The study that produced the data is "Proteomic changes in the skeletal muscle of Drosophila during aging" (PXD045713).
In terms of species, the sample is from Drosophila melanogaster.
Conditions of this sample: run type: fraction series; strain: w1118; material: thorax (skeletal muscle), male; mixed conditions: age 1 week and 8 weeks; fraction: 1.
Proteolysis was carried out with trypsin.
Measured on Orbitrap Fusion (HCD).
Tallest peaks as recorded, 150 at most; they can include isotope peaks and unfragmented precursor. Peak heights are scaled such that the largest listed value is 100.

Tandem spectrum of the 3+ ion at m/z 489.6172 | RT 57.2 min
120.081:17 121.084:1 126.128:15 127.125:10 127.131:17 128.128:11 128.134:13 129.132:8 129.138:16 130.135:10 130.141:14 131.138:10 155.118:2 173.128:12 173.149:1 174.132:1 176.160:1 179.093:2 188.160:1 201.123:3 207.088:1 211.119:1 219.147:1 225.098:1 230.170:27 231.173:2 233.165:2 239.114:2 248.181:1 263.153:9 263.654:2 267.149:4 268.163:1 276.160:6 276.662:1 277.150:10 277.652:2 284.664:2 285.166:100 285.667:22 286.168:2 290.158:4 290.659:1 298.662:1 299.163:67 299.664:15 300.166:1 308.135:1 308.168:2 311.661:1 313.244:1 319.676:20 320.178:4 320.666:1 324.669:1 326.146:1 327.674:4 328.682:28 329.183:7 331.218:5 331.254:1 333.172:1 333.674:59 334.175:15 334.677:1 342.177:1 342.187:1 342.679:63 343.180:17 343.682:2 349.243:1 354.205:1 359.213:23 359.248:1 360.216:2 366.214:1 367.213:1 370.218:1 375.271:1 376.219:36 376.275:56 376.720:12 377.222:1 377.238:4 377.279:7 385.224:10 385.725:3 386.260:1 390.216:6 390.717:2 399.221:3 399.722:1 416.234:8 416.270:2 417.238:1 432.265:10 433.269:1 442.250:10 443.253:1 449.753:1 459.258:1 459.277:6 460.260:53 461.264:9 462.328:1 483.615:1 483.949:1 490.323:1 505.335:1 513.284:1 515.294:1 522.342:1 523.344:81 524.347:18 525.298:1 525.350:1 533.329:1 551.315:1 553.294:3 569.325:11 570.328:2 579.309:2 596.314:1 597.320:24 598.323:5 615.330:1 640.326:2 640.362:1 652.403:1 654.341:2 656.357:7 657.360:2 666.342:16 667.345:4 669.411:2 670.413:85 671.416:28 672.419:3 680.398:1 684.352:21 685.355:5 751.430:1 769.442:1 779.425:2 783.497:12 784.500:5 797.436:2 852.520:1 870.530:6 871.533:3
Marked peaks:
* 376.275 = y1+ +K(+229.16)
* 523.344 = y2+ +F
* 670.413 = y3+ +F
* 783.497 = y4+ +I
* 870.530 = y5+ +S
* 370.218 = y7+++ +TH
* 359.213 = b1+ +(+229.16)-E
* 460.260 = b2+ +T
* 597.320 = b3+ +H
* 299.163 = b3++
* 684.352 = b4+ +S
* 342.679 = b4++
* 797.436 = b5+ +I
* 399.221 = b5++
* 359.248 = y1-NH3+
* 505.335 = y2-H2O+
* 652.403 = y3-H2O+
* 852.520 = y5-H2O+
* 442.250 = b2-H2O+
* 579.309 = b3-H2O+
* 290.158 = b3-H2O++
* 666.342 = b4-H2O+
* 333.674 = b4-H2O++
* 779.425 = b5-H2O+
* 390.216 = b5-H2O++
* 331.218 = a1+
* 432.265 = a2+
* 569.325 = a3+
* 656.357 = a4+
* 769.442 = a5+
* 483.615 = precursor-H2O+++
* 173.128 = SI-CO internal
* 201.123 = SI internal
* 207.088 = HS-H2O internal
* 211.119 = TH-CO internal
* 225.098 = HS internal
* 239.114 = TH internal
* 308.135 = THS-H2O internal
* 326.146 = THS internal
* 120.081 = imm F
* 230.170 = whole tag
* 126.128 = tag reporter
* 127.125 = tag reporter
* 127.131 = tag reporter
* 128.128 = tag reporter
* 128.134 = tag reporter
* 129.132 = tag reporter
* 129.138 = tag reporter
* 130.135 = tag reporter
* 130.141 = tag reporter
* 131.138 = tag reporter
* 121.084 = imm F M+1
* 174.132 = SI-CO internal M+1
* 231.173 = whole tag M+1
* 290.659 = b3-H2O++ M+1
* 299.664 = b3++ M+1
* 300.166 = b3++ M+2
* 334.175 = b4-H2O++ M+1
* 334.677 = b4-H2O++ M+2
* 343.180 = b4++ M+1
* 343.682 = b4++ M+2
* 360.216 = b1+ M+1
* 390.717 = b5-H2O++ M+1
* 399.722 = b5++ M+1
* 433.269 = a2+ M+1
* 443.253 = b2-H2O+ M+1
* 461.264 = b2+ M+1
* 483.949 = precursor-H2O+++ M+1
* 524.347 = y2+ M+1
* 525.350 = y2+ M+2
* 570.328 = a3+ M+1
* 598.323 = b3+ M+1
* 657.360 = a4+ M+1
* 667.345 = b4-H2O+ M+1
* 671.416 = y3+ M+1
* 672.419 = y3+ M+2
* 685.355 = b4+ M+1
* 784.500 = y4+ M+1
* 871.533 = y5+ M+1
Peptide: (+229.16)-ETHSIFFK(+229.16) (99%)
Mods: a TMT 6/10/11-plex tag on the N-terminus and a TMT 6/10/11-plex tag on K8 | Theoretical neutral mass: 1465.8335 Da | Protein's organism: Drosophila melanogaster | Neutral mass: 1465.830 Da